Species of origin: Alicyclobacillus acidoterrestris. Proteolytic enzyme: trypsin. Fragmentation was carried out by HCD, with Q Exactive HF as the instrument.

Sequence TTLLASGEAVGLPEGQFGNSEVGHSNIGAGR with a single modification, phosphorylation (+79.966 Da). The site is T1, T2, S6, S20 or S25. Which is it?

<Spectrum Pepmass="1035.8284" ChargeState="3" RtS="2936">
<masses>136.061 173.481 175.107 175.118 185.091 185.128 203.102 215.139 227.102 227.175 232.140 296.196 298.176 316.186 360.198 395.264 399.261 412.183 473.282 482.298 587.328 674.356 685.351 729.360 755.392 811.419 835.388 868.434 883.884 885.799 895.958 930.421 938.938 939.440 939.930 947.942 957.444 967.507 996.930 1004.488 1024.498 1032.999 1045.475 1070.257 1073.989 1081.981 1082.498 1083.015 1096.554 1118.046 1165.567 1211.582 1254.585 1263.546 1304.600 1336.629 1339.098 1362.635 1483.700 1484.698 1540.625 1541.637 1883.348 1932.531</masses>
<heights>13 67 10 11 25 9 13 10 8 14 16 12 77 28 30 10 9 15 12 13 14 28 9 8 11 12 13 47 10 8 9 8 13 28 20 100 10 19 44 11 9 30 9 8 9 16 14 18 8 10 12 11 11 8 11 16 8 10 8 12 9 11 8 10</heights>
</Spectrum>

S20 is the site: TTLLASGEAVGLPEGQFGNS(+79.97)EVGHSNIGAGR. Ion evidence (y7 at 674.356, y9 at 868.434 and y10 at 967.507) fits S20, not S25. The observation of y17 2+ at 883.884, y19 2+ at 996.930 and y21 2+ at 1081.981 is consistent with S20 and inconsistent with S6. Ion evidence (b3 at 316.186, y19 2+ at 996.930 and y21 2+ at 1081.981) fits S20, not T2.

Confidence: high, 99%
Peak annotations: 175.107 is a2, 175.118 is y1, 185.091 is b2-H2O, 185.128 is internal LA, 203.102 is b2, 215.139 is internal TL, 227.102 is internal PE, 227.175 is internal LL, 232.140 is y2, 298.176 is b3-H2O, 316.186 is b3, 360.198 is y4, 399.261 is internal TLLA, 412.183 is internal PEGQ, 473.282 is y5, 482.298 is b5-H2O, 674.356 is y7, 755.392 is b8-H2O, 811.419 is y8, 868.434 is y9, 883.884 is y17 2+, 947.942 is y19-H3PO4 2+, 967.507 is y10, 996.930 is y19 2+, 1004.488 is y20-H3PO4 2+, 1032.999 is y21-H3PO4 2+, 1081.981 is y21 2+, 1096.554 is y11, 1118.046 is y23-H3PO4 2+, 1165.567 is y12-H3PO4, 1254.585 is y26-H3PO4 2+, 1263.546 is y12, 1336.629 is y14-H3PO4, 1339.098 is y27 2+, 1483.700 is y15-H3PO4, 1484.698 is y15-H3PO4 13C